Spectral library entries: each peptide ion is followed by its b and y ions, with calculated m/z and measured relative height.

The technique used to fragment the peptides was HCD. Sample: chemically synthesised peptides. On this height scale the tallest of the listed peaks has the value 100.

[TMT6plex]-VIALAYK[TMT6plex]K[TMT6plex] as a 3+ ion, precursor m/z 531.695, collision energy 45
329.239, 100 "b(1)" / 376.276, 86 "y(1)" / 442.323, 37 "b(2)" / 448.802, 5 "y(3) 2+" / 484.321, 10 "y(4) 2+" / 513.360, 50 "b(3)"
540.863, 13 "y(5) 2+" / 626.444, 29 "b(4)" / 632.923, 10 "y(7) 2+" / 697.481, 22 "b(5)" / 733.534, 8 "y(2)" / 860.544, 5 "b(6)"
896.597, 10 "y(3)" / 967.634, 12 "y(4)" / 1080.718, 9 "y(5)"

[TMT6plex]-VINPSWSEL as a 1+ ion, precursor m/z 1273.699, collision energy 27
329.239, 29 "b(1)" / 442.323, 45 "b(2)" / 534.256, 2 "y(4)" / 556.366, 100 "b(3)" / 621.288, 1 "y(5)" / 653.418, 7 "b(4)"
718.341, 30 "y(6)" / 740.450, 32 "b(5)" / 832.384, 11 "y(7)" / 926.530, 40 "b(6)" / 945.468, 5 "y(8)" / 1013.562, 23 "b(7)"
1142.604, 37 "b(8)"

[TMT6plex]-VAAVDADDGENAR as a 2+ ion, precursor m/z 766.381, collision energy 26
175.119, 13 "y(1)" / 246.156, 5 "y(2)" / 329.239, 49 "b(1)" / 360.199, 16 "y(3)" / 400.276, 24 "b(2)" / 471.313, 25 "b(3)"
546.263, 100 "y(5)" / 570.381, 22 "b(4)" / 661.290, 55 "y(6)" / 685.408, 71 "b(5)" / 756.445, 6 "b(6)" / 776.317, 5 "y(7)"
847.354, 67 "y(8)" / 871.472, 52 "b(7)" / 962.381, 21 "y(9)" / 986.499, 72 "b(8)" / 1043.521, 4 "b(9)" / 1061.449, 16 "y(10)"
1132.487, 19 "y(11)" / 1172.563, 16 "b(10)" / 1203.524, 54 "y(12)" / 1286.606, 5 "b(11)" / 1357.643, 8 "b(12)"

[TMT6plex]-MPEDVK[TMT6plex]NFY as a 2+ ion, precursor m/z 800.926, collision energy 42
182.081, 1 "y(1)" / 361.211, 91 "b(1)" / 579.833, 4 "b(6) 2+" / 587.306, 14 "b(3)" / 636.855, 7 "b(7) 2+" / 702.333, 100 "b(4)"
800.450, 33 "y(4)" / 801.401, 24 "b(5)" / 899.519, 30 "y(5)" / 1014.546, 11 "y(6)" / 1143.588, 4 "y(7)" / 1240.641, 32 "y(8)"

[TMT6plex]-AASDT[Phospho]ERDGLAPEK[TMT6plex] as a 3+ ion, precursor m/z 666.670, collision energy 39
301.207, 20 "b(1)" / 301.689, 17 "y(3) 2+" / 372.244, 11 "b(2)" / 376.276, 100 "y(1)" / 459.276, 8 "b(3)" / 505.318, 63 "y(2)"
520.734, 4 "b(7) 2+" / 557.825, 18 "y(8) 2+" / 574.303, 27 "b(4)" / 602.371, 64 "y(3)" / 622.346, 29 "y(9) 2+" / 673.408, 21 "y(4)"
843.514, 11 "y(6)" / 958.541, 5 "y(7)"

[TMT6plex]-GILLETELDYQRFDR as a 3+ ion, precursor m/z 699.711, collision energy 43
175.119, 100 "y(1)" / 287.192, 33 "b(1)" / 290.146, 7 "y(2)" / 297.161, 2 "y(4) 2+" / 361.191, 3 "y(5) 2+" / 400.276, 76 "b(2)"
437.214, 17 "y(3)" / 442.722, 68 "y(6) 2+" / 500.236, 4 "y(7) 2+" / 513.360, 94 "b(3)" / 556.778, 10 "y(8) 2+" / 621.299, 1 "y(9) 2+"
626.444, 44 "b(4)" / 671.823, 5 "y(10) 2+" / 736.344, 2 "y(11) 2+" / 755.486, 31 "b(5)" / 792.886, 2 "y(12) 2+" / 849.428, 3 "y(13) 2+"
856.534, 10 "b(6)" / 884.437, 3 "y(6)" / 962.007, 4 "b(14) 2+" / 985.577, 6 "b(7)" / 1213.688, 3 "b(9)"

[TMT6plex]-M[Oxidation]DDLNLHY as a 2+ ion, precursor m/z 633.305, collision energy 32
182.081, 1 "y(1)" / 319.140, 100 "y(2)" / 377.206, 3 "b(1)" / 432.224, 8 "y(3)" / 492.233, 5 "b(2)" / 542.768, 18 "b(7) 2+"
546.267, 2 "y(4)" / 607.260, 28 "b(3)" / 659.351, 6 "y(5)" / 720.344, 15 "b(4)" / 774.378, 2 "y(6)" / 834.386, 79 "b(5)"
889.405, 2 "y(7)" / 947.471, 67 "b(6)"

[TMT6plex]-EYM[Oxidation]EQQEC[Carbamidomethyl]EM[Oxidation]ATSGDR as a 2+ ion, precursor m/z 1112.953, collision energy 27
175.119, 100 "y(1)" / 290.146, 5 "y(2)" / 347.167, 19 "y(3)" / 359.213, 77 "b(1)" / 434.199, 30 "y(4)" / 522.276, 34 "b(2)"
535.247, 15 "y(5)" / 606.284, 18 "y(6)" / 669.312, 19 "b(3)" / 753.320, 22 "y(7)" / 798.354, 24 "b(4)" / 882.362, 8 "y(8)"
926.413, 24 "b(5)" / 1042.393, 22 "y(9)" / 1054.471, 20 "b(6)" / 1171.435, 19 "y(10)" / 1183.514, 32 "b(7)" / 1299.494, 15 "y(11)"
1343.545, 13 "b(8)" / 1427.553, 18 "y(12)" / 1472.587, 19 "b(9)" / 1556.595, 13 "y(13)" / 1690.660, 9 "b(11)" / 1866.694, 8 "y(15)"

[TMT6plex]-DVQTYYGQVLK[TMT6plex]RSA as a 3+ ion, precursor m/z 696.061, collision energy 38
333.188, 8 "y(3)" / 345.197, 100 "b(1)" / 444.266, 38 "b(2)" / 544.343, 15 "y(8) 2+" / 572.324, 53 "b(3)" / 625.875, 7 "y(9) 2+"
673.372, 52 "b(4)" / 707.406, 11 "y(10) 2+" / 757.930, 9 "y(11) 2+" / 803.530, 7 "y(5)" / 821.959, 9 "y(12) 2+" / 836.435, 35 "b(5)"
871.494, 23 "y(13) 2+" / 902.598, 9 "y(6)" / 999.498, 7 "b(6)" / 1056.520, 8 "b(7)" / 1087.678, 20 "y(8)" / 1184.578, 11 "b(8)"
1250.742, 13 "y(9)" / 1413.805, 6 "y(10)" / 1514.853, 7 "y(11)"

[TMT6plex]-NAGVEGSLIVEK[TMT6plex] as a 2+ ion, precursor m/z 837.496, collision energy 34
344.213, 100 "b(1)" / 376.276, 91 "y(1)" / 415.250, 49 "b(2)" / 472.272, 99 "b(3)" / 505.318, 65 "y(2)" / 571.340, 55 "b(4)"
604.387, 57 "y(3)" / 700.383, 50 "b(5)" / 717.471, 29 "y(4)" / 757.404, 32 "b(6)" / 830.555, 14 "y(5)" / 844.436, 76 "b(7)"
917.587, 8 "y(6)" / 957.520, 62 "b(8)" / 974.608, 25 "y(7)" / 1070.604, 42 "b(9)" / 1103.651, 17 "y(8)" / 1169.673, 16 "b(10)"
1202.719, 5 "y(9)" / 1259.741, 9 "y(10)" / 1298.715, 10 "b(11)" / 1330.778, 9 "y(11)"

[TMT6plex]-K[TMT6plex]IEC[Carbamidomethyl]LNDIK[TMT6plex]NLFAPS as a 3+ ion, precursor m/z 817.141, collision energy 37
203.103, 100 "y(2)" / 274.140, 10 "y(3)" / 294.218, 9 "b(1) 2+" / 350.760, 6 "b(2) 2+" / 415.281, 20 "b(3) 2+" / 495.296, 24 "b(4) 2+"
551.838, 13 "b(5) 2+" / 587.428, 13 "b(1)" / 608.860, 15 "b(6) 2+" / 666.373, 74 "b(7) 2+" / 722.915, 7 "b(8) 2+" / 829.555, 6 "b(3)"
901.544, 12 "b(9) 2+" / 958.566, 29 "b(10) 2+" / 989.585, 4 "b(4)" / 1005.593, 2 "y(7)" / 1015.108, 16 "b(11) 2+" / 1088.642, 15 "b(12) 2+"
1102.669, 2 "b(5)" / 1124.161, 5 "b(13) 2+" / 1216.712, 4 "b(6)" / 1331.739, 13 "b(7)" / 1347.747, 1 "y(10)" / 1444.823, 2 "b(8)"

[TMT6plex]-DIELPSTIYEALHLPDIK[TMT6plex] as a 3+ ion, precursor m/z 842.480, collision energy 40
345.197, 23 "b(1)" / 376.276, 60 "y(1)" / 458.281, 15 "b(2)" / 489.360, 67 "y(2)" / 587.324, 59 "b(3)" / 604.387, 9 "y(3)"
700.408, 67 "b(4)" / 701.440, 100 "y(4)" / 797.461, 5 "b(5)" / 814.524, 18 "y(5)" / 884.493, 8 "b(6)" / 951.582, 4 "y(6)"
985.540, 21 "b(7)" / 1098.624, 20 "b(8)" / 1390.730, 4 "b(10)" / 1461.767, 7 "b(11)"